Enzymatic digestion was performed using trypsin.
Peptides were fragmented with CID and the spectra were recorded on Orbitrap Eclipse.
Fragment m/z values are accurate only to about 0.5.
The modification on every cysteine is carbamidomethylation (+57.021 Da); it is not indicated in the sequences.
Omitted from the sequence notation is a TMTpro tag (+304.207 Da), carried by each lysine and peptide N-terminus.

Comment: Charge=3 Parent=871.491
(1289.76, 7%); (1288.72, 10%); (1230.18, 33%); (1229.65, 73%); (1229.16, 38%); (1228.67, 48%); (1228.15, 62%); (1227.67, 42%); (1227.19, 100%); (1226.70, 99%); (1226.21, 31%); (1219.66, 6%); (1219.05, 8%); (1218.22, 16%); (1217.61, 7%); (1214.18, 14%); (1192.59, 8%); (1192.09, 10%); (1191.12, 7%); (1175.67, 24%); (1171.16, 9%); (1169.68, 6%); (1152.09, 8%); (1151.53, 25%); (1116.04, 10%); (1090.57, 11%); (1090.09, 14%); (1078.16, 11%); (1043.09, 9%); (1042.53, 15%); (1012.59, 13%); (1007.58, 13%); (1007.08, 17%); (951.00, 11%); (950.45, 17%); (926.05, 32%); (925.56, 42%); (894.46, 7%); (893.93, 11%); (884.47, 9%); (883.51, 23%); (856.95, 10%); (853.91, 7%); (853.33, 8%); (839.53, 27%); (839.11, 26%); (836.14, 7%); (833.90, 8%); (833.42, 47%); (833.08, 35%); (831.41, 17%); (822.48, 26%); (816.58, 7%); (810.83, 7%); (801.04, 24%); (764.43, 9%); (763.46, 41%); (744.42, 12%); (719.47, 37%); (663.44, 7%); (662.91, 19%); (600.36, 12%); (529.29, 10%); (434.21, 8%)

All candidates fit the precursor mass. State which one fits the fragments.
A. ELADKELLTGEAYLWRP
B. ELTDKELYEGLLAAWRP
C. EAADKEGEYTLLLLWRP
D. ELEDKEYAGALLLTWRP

B, that is, ELTDKELYEGLLAAWRP.

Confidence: 99%
Fragment annotation: 833.42 b16+++, 925.56 y13++, 763.46 b4, 719.47 b7++, 801.04 b8++, 1175.67 y10, 883.51 y8, 662.91 b6++, 1007.08 b12++, 950.45 b11++, 1042.53 b13++, 1090.09 y16++, 1012.59 y9, 600.36 y5, 893.93 b10++, 1078.16 b14++, 529.29 y4, 1288.72 y11, 1171.16 b15++, 764.43 b4 isotope, 884.47 y8 isotope, 434.21 b1, 1289.76 y11 isotope